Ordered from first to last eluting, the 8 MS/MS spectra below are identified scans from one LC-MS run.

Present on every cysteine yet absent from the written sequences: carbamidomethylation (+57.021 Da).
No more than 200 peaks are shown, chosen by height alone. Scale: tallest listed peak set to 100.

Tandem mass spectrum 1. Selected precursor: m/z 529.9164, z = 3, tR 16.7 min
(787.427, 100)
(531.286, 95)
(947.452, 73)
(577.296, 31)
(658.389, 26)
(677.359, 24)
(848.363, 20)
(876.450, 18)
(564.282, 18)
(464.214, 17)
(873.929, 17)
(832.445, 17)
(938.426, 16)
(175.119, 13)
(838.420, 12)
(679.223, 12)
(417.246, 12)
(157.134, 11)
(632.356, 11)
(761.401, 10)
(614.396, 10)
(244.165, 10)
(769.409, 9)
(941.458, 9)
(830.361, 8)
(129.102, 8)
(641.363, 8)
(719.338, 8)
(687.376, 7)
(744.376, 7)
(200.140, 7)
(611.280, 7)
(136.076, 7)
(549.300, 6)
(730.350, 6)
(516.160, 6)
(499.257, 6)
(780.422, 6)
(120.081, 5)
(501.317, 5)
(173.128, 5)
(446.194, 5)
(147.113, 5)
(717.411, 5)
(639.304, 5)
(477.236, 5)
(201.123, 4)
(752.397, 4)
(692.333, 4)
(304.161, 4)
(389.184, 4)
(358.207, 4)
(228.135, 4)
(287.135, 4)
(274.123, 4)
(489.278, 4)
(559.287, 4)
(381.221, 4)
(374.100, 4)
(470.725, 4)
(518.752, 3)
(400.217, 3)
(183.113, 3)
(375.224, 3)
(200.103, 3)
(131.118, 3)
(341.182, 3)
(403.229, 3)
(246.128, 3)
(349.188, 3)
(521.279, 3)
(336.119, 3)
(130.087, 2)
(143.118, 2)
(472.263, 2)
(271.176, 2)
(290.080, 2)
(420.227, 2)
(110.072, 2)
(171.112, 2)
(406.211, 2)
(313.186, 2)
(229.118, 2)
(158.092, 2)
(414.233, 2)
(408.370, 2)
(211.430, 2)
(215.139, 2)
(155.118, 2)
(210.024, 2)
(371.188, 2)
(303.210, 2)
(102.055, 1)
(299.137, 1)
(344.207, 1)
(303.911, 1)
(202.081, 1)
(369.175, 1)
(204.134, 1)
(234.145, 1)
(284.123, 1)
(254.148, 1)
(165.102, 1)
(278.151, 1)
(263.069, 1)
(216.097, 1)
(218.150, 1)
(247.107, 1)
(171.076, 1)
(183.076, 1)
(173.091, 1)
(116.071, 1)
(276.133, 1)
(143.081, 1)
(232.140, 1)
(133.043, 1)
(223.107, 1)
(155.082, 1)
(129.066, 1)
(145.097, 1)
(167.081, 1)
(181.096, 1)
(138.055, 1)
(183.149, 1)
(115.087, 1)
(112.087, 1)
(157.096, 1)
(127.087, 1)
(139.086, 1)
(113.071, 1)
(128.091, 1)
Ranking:
* KGYDLVEDM(ox)YNPK: very likely, 90%
What each peak is:
147.11 → y1+
244.17 → y2+
358.21 → y3+
349.19 → b3+
464.21 → b4+
577.30 → b5+
129.10 → y1-H2O+
130.09 → y1-NH3+
341.18 → y3-NH3+
719.34 → y6-CH4SO+
947.45 → y8-CH4SO+
611.28 → y10-H2O++
559.29 → b5-H2O+
549.30 → a5+
102.06 → imm. E
136.08 → imm. Y

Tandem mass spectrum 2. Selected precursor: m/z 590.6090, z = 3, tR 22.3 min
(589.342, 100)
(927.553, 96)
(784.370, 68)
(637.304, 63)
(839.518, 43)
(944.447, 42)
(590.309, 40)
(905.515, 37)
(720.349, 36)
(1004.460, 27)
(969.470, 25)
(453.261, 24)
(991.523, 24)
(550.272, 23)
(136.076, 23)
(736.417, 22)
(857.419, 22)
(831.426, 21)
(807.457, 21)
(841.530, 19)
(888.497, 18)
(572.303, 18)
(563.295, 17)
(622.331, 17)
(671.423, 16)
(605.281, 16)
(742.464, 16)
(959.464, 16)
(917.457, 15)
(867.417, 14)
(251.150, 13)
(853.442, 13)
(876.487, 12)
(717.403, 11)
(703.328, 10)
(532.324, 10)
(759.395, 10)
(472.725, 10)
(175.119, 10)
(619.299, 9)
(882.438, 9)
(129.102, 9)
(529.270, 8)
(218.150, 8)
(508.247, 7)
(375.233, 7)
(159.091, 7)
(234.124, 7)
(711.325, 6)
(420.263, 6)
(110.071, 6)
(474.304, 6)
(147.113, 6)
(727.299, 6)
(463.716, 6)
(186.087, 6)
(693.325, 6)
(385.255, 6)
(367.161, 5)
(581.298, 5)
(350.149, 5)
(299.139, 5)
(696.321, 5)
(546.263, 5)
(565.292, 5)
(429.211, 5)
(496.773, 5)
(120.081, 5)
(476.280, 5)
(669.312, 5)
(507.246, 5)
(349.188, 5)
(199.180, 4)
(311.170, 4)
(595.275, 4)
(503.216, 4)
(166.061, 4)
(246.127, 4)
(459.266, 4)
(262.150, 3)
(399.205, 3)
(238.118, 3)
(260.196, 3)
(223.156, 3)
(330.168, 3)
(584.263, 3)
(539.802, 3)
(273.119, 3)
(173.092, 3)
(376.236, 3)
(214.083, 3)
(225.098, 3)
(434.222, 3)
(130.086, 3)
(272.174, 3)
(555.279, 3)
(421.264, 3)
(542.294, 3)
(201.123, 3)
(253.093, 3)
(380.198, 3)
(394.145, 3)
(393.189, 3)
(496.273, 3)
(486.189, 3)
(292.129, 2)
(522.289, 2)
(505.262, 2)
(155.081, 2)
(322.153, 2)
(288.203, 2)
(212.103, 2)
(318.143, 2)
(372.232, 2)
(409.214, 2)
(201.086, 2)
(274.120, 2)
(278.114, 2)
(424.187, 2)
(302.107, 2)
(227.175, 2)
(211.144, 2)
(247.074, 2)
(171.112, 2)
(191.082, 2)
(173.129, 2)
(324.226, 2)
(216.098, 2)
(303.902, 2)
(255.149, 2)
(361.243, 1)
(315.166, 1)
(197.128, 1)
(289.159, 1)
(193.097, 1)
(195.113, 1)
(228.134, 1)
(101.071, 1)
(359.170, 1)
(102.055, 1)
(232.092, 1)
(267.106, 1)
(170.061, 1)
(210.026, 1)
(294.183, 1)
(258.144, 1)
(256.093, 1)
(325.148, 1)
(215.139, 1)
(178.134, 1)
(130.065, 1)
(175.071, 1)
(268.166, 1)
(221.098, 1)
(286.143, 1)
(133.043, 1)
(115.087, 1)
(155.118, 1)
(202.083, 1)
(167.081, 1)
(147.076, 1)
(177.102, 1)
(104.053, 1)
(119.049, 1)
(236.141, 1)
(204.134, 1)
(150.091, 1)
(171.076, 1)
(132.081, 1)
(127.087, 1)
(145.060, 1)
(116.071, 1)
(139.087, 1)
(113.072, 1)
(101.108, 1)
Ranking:
* EAYYWLSHNTATDAK: near certain, 99%
What each peak is:
147.11 → y1+
218.15 → y2+
434.22 → y4+
505.26 → y5+
720.35 → y7+
857.42 → y8+
429.21 → y8++
944.45 → y9+
472.73 → y9++
529.27 → y10++
201.09 → b2+
129.10 → y1-H2O+
130.09 → y1-NH3+
201.12 → y2-NH3+
315.17 → y3-H2O+
703.33 → y7-NH3+
463.72 → y9-H2O++
102.06 → a1+
173.09 → a2+
101.11 → imm. K
110.07 → imm. H
136.08 → imm. Y
159.09 → imm. W

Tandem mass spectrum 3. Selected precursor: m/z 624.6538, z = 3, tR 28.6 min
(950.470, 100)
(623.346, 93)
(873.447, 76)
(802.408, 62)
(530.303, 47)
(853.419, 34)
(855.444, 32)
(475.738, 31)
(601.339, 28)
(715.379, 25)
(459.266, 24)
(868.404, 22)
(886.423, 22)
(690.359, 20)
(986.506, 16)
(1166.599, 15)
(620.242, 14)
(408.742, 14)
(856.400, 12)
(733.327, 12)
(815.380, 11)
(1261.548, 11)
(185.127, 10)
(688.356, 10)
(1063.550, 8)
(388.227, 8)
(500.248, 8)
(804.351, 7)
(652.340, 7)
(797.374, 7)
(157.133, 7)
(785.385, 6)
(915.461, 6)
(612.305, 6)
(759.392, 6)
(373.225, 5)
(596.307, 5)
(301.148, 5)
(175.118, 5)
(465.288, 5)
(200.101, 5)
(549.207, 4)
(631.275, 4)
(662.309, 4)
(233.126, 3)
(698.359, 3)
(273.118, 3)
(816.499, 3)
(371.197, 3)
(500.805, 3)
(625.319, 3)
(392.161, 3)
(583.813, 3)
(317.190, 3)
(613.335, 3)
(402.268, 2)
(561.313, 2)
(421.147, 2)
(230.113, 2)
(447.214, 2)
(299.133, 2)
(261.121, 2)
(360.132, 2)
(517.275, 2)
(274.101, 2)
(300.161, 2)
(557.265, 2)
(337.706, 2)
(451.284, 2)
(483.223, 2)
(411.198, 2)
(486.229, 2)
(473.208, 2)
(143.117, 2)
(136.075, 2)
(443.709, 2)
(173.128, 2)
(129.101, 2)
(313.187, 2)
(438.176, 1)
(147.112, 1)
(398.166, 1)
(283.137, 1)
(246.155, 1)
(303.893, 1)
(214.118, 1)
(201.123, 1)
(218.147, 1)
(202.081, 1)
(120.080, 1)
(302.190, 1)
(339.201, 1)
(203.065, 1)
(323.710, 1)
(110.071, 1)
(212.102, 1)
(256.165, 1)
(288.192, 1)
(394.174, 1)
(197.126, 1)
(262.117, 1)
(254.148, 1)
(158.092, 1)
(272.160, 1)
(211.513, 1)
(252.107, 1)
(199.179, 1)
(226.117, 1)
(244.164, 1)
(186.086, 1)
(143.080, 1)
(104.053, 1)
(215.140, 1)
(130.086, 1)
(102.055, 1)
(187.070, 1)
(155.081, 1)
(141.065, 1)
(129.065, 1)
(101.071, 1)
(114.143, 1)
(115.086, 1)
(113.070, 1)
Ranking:
* AQTQALSDALASNAAAAAAR: near certain, 99%
What each peak is:
175.12 → y1+
246.16 → y2+
317.19 → y3+
388.23 → y4+
459.27 → y5+
530.30 → y6+
601.34 → y7+
715.38 → y8+
802.41 → y9+
873.45 → y10+
200.10 → b2+
301.15 → b3+
500.25 → b5+
613.34 → b6+
815.38 → b8+
886.42 → b9+
158.09 → y1-NH3+
300.16 → y3-NH3+
371.20 → y4-NH3+
698.36 → y8-NH3+
785.39 → y9-NH3+
855.44 → y10-H2O+
283.14 → b3-H2O+
411.20 → b4-H2O+
483.22 → b5-NH3+
596.31 → b6-NH3+
797.37 → b8-H2O+
868.40 → b9-H2O+
115.09 → internal AA-CO
143.08 → internal AA
157.13 → internal AL-CO
173.13 → internal LS-CO
185.13 → internal AL
186.09 → internal NA
187.07 → internal DA
201.12 → internal LS
202.08 → internal SN
203.07 → internal SD
212.10 → internal QT-H2O
214.12 → internal AAA
230.11 → internal QT
254.15 → internal ALS-H2O
256.17 → internal ALA
272.16 → internal ALS
273.12 → internal ASN
274.10 → internal SDA
313.19 → internal QAL
101.07 → imm. Q

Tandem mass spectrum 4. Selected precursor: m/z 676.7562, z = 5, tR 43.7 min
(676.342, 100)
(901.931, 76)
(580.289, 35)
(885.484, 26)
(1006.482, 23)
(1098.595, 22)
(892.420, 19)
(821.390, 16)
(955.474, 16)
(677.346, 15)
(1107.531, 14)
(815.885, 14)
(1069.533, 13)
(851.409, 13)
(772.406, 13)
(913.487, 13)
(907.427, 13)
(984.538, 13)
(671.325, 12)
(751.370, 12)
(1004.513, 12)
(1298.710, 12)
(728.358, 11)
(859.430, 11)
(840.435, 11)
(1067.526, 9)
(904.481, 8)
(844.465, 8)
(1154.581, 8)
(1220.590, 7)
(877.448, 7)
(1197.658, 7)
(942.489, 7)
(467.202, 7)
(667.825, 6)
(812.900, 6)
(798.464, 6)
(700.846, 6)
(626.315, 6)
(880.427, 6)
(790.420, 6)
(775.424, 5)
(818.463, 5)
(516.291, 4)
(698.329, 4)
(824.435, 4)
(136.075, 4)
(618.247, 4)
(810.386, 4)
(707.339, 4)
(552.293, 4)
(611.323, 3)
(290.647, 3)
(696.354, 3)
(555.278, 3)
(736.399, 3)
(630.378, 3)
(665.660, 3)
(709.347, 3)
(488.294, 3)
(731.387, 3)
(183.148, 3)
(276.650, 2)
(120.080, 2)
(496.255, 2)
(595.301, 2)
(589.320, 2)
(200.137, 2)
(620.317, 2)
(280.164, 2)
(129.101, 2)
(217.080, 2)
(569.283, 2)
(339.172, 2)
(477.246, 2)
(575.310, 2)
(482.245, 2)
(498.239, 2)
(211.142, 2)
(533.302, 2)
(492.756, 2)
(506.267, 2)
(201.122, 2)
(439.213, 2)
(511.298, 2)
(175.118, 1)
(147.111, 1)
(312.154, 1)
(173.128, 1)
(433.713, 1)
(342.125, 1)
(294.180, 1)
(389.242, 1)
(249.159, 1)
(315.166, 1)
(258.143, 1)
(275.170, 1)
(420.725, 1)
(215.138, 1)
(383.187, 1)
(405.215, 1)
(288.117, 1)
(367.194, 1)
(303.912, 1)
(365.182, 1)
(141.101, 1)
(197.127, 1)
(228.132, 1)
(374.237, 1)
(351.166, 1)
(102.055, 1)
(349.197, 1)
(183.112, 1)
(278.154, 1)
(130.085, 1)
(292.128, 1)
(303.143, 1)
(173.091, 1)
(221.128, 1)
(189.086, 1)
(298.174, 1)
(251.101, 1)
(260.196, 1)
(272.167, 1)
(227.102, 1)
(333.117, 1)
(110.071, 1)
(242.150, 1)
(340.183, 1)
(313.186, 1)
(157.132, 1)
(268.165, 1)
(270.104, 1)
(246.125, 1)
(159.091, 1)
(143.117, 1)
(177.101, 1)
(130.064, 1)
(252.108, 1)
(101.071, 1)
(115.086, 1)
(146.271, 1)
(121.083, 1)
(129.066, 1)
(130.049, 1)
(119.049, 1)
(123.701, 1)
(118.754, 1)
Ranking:
* RM(ox)YLPLSEPAPLKDDEPITVNVLFNHVQK: very likely, 90%
What each peak is:
147.11 → y1+
275.17 → y2+
374.24 → y3+
511.30 → y4+
772.41 → y6+
258.14 → y6+++
885.48 → y7+
984.54 → y8+
1098.60 → y9+
1197.66 → y10+
1298.71 → y11+
467.20 → b3+
580.29 → b4+
290.65 → b4++
339.17 → b5++
790.42 → b6+
877.45 → b7+
1006.48 → b8+
728.36 → b19+++
129.10 → y1-H2O+
130.09 → y1-NH3+
516.29 → b4-CH4SO+
859.43 → b7-H2O+
439.21 → a3+
552.29 → a4+
280.16 → internal PLS-H2O
298.17 → internal PLS
313.19 → internal VNV
315.17 → internal TVN
340.18 → internal EPI
342.13 → internal DEP
498.24 → internal FNHV
595.30 → internal PLSEPA
698.33 → internal PLKDDE
101.07 → imm. Q
102.06 → imm. E
110.07 → imm. H
120.08 → imm. F
136.08 → imm. Y
121.08 → imm. F isotope

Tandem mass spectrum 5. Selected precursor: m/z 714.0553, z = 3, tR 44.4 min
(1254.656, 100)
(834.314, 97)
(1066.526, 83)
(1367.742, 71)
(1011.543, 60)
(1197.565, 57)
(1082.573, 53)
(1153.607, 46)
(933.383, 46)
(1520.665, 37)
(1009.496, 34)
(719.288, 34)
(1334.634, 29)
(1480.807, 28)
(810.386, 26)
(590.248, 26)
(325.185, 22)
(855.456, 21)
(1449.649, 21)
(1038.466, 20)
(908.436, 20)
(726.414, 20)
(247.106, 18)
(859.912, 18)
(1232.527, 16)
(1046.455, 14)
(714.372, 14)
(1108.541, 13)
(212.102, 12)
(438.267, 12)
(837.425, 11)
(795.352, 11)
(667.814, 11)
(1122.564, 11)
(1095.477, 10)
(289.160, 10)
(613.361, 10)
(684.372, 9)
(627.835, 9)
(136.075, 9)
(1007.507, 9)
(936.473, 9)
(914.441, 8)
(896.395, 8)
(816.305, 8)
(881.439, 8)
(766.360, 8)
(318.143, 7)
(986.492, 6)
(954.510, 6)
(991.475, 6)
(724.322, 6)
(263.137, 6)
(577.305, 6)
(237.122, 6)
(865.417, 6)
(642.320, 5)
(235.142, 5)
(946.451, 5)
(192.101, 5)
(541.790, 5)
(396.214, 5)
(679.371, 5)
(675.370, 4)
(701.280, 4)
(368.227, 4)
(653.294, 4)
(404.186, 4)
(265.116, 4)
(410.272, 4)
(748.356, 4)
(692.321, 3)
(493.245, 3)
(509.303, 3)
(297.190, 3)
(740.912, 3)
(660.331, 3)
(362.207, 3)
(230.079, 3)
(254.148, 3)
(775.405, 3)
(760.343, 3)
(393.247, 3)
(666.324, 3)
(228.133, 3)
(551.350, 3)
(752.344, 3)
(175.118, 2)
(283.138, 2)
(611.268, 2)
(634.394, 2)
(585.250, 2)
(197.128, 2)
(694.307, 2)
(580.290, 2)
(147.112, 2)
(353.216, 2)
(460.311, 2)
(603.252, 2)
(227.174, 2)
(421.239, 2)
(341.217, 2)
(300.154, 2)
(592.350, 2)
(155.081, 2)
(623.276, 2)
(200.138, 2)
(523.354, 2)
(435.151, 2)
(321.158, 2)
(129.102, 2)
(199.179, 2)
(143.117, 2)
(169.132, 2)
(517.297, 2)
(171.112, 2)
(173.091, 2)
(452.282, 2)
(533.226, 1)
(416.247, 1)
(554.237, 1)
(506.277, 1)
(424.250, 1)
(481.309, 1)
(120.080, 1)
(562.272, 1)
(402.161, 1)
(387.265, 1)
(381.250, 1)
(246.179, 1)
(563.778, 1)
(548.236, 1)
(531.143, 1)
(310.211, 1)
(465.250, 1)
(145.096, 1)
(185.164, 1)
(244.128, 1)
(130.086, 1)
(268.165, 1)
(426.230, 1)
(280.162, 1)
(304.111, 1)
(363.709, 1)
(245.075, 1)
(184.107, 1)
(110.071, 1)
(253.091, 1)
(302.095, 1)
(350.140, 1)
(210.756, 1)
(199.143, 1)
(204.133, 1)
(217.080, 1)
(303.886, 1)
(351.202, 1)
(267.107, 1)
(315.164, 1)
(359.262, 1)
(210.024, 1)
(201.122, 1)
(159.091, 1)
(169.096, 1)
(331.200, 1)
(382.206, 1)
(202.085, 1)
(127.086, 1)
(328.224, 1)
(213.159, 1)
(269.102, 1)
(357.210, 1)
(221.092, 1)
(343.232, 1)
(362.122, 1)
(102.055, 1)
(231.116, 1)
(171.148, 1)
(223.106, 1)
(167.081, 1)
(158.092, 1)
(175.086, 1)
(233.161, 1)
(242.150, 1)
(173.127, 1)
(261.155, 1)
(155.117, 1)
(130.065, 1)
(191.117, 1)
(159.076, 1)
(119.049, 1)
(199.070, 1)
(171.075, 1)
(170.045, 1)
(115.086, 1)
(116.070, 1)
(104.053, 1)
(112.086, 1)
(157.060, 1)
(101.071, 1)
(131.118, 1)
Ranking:
* YTAPNIILTAAGVEHETLVK: near certain, 99%
What each peak is:
147.11 → y1+
246.18 → y2+
359.26 → y3+
460.31 → y4+
726.41 → y6+
363.71 → y6++
855.46 → y7+
954.51 → y8+
1011.54 → y9+
506.28 → y9++
1082.57 → y10+
541.79 → y10++
1153.61 → y11+
577.31 → y11++
1254.66 → y12+
627.84 → y12++
1367.74 → y13+
684.37 → y13++
1480.81 → y14+
740.91 → y14++
265.12 → b2+
660.33 → b6+
129.10 → y1-H2O+
130.09 → y1-NH3+
837.43 → y7-H2O+
675.37 → y13-H2O++
247.11 → b2-H2O+
318.14 → b3-H2O+
642.32 → b6-H2O+
237.12 → a2+
228.13 → internal AGV
244.13 → internal TAA
283.14 → internal APN
325.19 → internal PNI
341.22 → internal NII
357.21 → internal LTAA
438.27 → internal PNII
551.35 → internal PNIIL
102.06 → imm. E
110.07 → imm. H
136.08 → imm. Y
Probably mixed in: YVVMSTDLGELVDEGEDNR (3+), giving y1+ 175.12, b2+ 263.14, y2+ 289.16, b3+ 362.21, y3+ 404.19, b4+ 493.25, y4+ 533.23, y5+ 590.25, y6+ 719.29, y7+ 834.31, y8+ 933.38, y11+ 1232.53

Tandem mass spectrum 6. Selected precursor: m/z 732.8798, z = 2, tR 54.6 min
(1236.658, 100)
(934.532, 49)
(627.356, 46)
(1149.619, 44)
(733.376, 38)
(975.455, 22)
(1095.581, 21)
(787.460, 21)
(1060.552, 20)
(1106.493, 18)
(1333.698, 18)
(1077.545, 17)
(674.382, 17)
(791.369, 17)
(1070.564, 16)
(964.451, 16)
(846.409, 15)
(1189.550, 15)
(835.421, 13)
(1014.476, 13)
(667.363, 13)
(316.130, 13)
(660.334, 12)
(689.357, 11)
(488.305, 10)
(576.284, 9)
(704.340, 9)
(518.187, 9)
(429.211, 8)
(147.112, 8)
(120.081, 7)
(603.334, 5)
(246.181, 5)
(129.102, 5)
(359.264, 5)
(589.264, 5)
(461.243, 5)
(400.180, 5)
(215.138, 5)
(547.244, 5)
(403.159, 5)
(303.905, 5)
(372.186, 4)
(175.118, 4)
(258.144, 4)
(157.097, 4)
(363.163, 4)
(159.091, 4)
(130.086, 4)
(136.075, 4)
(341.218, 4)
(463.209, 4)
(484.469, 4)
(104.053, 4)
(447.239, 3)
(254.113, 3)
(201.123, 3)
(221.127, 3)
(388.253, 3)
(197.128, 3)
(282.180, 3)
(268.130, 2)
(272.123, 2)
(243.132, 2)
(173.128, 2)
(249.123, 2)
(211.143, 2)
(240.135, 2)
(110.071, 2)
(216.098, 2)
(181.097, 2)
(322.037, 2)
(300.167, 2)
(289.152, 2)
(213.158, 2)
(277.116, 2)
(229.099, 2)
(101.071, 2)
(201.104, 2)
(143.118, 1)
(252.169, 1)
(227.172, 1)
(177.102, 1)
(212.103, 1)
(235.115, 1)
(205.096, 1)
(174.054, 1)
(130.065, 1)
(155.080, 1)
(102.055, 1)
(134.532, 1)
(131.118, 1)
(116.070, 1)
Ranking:
* MPSSQFLWELVK: near certain, 99%
What each peak is:
147.11 → y1+
246.18 → y2+
359.26 → y3+
488.31 → y4+
674.38 → y5+
787.46 → y6+
934.53 → y7+
1149.62 → y9+
1236.66 → y10+
1333.70 → y11+
667.36 → y11++
229.10 → b2+
316.13 → b3+
403.16 → b4+
791.37 → b7+
1106.49 → b9+
129.10 → y1-H2O+
130.09 → y1-NH3+
201.10 → a2+
213.16 → internal LV
215.14 → internal EL-CO
216.10 → internal SQ
243.13 → internal EL
254.11 → internal PSS-H2O
272.12 → internal PSS
300.17 → internal LW
363.16 → internal SQF
400.18 → internal PSSQ
429.21 → internal LWE
447.24 → internal FLW
547.24 → internal PSSQF
660.33 → internal PSSQFL
101.07 → imm. Q
102.06 → imm. E
104.05 → imm. M
120.08 → imm. F
159.09 → imm. W

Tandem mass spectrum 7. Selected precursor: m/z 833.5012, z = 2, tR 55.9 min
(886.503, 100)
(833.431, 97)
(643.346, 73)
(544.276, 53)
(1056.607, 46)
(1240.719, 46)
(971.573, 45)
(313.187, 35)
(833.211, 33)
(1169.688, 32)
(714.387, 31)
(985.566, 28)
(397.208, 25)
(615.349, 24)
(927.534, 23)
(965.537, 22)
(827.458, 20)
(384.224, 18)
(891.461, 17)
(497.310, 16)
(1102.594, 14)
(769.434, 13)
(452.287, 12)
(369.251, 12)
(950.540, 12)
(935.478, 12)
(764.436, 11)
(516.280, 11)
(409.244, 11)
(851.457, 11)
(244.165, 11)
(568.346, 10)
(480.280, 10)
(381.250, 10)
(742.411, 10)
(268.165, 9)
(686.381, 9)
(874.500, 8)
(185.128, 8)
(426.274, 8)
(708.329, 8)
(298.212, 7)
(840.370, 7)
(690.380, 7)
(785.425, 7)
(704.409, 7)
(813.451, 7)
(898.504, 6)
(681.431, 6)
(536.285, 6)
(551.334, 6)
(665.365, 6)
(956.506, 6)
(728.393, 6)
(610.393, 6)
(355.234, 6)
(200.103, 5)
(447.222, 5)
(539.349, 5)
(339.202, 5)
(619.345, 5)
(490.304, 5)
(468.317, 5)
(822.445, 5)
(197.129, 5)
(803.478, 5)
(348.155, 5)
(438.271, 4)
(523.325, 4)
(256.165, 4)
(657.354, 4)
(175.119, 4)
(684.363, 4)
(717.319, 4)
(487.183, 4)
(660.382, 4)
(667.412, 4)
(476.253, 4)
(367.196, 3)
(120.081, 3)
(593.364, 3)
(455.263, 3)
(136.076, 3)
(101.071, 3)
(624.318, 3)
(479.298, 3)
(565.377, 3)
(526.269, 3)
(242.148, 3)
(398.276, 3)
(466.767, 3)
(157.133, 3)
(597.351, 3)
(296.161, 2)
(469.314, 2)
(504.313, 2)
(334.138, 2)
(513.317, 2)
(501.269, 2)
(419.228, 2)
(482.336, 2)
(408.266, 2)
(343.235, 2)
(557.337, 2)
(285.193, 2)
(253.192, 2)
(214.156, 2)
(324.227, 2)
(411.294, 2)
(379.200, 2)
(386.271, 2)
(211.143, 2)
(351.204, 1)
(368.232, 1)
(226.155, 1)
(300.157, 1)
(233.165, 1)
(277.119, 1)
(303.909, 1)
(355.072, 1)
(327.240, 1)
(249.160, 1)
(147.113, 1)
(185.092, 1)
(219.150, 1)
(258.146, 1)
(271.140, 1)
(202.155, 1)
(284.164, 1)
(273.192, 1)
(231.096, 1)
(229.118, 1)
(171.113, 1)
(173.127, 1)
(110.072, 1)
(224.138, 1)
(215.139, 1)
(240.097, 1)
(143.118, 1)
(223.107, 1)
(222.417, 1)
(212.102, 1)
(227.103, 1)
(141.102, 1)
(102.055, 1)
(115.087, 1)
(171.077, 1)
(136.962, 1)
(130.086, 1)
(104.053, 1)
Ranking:
* IAQLALAVPVAEFVPK: near certain, 99%
What each peak is:
147.11 → y1+
244.17 → y2+
343.24 → y3+
490.30 → y4+
619.35 → y5+
690.38 → y6+
886.50 → y8+
985.57 → y9+
1056.61 → y10+
1169.69 → y11+
1240.72 → y12+
185.13 → b2+
313.19 → b3+
426.27 → b4+
497.31 → b5+
610.39 → b6+
681.43 → b7+
130.09 → y1-NH3+
226.16 → y2-H2O+
296.16 → b3-NH3+
408.27 → b4-H2O+
409.24 → b4-NH3+
479.30 → b5-H2O+
480.28 → b5-NH3+
593.36 → b6-NH3+
157.13 → a2+
285.19 → a3+
398.28 → a4+
469.31 → a5+
256.17 → internal ALA
268.17 → internal AVP
298.21 → internal LAL
300.16 → internal VAE
348.16 → internal AEF
355.23 → internal ALAV
369.25 → internal LALA
381.25 → internal LAVP
384.22 → internal AQLA
397.21 → internal PVAE
447.22 → internal VAEF
544.28 → internal PVAEF
643.35 → internal PVAEFV
101.07 → imm. Q
102.06 → imm. E
120.08 → imm. F

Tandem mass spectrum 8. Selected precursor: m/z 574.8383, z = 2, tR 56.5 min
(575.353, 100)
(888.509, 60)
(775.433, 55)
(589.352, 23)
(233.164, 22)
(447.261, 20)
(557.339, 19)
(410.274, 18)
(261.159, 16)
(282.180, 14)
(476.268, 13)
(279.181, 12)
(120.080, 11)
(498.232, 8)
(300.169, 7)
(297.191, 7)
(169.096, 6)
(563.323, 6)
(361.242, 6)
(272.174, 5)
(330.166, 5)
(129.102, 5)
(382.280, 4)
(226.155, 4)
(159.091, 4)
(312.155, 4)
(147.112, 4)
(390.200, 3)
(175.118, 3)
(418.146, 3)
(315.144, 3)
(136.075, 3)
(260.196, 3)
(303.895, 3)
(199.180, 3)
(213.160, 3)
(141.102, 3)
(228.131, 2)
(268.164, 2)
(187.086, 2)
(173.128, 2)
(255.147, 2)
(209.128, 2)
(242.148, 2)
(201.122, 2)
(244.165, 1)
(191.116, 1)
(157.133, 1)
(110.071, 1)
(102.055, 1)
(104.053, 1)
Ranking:
* IFLWLDTLK: near certain, 99%
What each peak is:
147.11 → y1+
260.20 → y2+
361.24 → y3+
476.27 → y4+
589.35 → y5+
775.43 → y6+
888.51 → y7+
261.16 → b2+
129.10 → y1-H2O+
233.16 → a2+
272.17 → internal LW-CO
300.17 → internal LW
312.16 → internal LDT-H2O
330.17 → internal LDT
120.08 → imm. F
159.09 → imm. W

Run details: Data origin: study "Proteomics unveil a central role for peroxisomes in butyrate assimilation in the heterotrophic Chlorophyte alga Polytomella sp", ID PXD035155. The sample under study is from Polytomella sp. SAG 198.80. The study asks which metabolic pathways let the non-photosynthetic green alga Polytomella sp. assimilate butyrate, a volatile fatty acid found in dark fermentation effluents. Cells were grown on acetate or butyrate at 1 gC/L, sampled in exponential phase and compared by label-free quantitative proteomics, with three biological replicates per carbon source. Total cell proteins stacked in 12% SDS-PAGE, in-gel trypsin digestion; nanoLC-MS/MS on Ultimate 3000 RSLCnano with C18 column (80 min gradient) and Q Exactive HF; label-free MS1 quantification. Sample details: strain: SAG 198.80; material: cells; medium: HAP medium with acetate (1 gC/L); time: exponential growth phase. For digestion, trypsin was used. Run on Q Exactive HF.